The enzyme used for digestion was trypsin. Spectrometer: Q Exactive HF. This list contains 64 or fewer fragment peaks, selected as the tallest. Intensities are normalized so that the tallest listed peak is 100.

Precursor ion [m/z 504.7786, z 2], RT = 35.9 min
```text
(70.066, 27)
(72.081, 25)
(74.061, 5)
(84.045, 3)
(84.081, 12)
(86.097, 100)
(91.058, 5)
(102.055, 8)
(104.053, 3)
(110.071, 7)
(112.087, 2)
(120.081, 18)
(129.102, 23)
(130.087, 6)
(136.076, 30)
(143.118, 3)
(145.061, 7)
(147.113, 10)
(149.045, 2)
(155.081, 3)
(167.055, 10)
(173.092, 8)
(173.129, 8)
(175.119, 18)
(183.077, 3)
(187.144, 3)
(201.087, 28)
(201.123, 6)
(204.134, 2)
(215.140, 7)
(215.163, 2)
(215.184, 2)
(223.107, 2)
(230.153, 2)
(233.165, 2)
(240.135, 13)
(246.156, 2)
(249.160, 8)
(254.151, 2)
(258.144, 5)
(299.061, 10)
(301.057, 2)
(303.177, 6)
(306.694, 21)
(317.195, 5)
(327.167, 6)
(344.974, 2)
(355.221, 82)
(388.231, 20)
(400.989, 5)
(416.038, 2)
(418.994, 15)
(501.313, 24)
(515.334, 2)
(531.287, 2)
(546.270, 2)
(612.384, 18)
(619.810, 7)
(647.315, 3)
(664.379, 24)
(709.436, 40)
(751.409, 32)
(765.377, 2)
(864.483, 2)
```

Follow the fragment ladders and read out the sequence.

The precursor m/z of 504.7786 at charge 2+ translates to a neutral mass of 1007.543 Da.

y ions, from the C-terminus, starting at water plus a proton (19.018):
y1 175.119: +156.101 = R
y2 246.156: +71.037 = A
y3 317.195: +71.039 = A
y4 388.231: +71.036 = A
y5 501.313: +113.082 = L/I
y6 664.379: +163.066 = Y
y7 751.409: +87.030 = S
Difference between MH+ and the last y ion: 257.14 = a gap (could be E + K, or R + T, in either order)

Starting from a proton (1.007), the b series reads from the N-terminus:
b2 145.061: +144.054 = a gap (could be G + S, in either order)
b3 258.144: +113.083 = L/I

Partial sequence: [144.054]LSYLAAAR. Each L may be isoleucine.

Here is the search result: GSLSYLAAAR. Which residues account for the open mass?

GS accounts for the 144.054 gap (calc. 144.053).
Total: 1007.540 Da calculated, 1007.543 Da from the precursor.

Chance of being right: 99%
Fragment ions:
ion	m/z
Imm-L/I	86.097
Imm-R-NH3	112.087
Imm-Y	136.076
b2	145.061
y1	175.119
a3	230.153
b3-H2O	240.135
y2	246.156
b3	258.144
y3	317.195
b4-H2O	327.167
y4	388.231
y5	501.313
y6	664.379
y7	751.409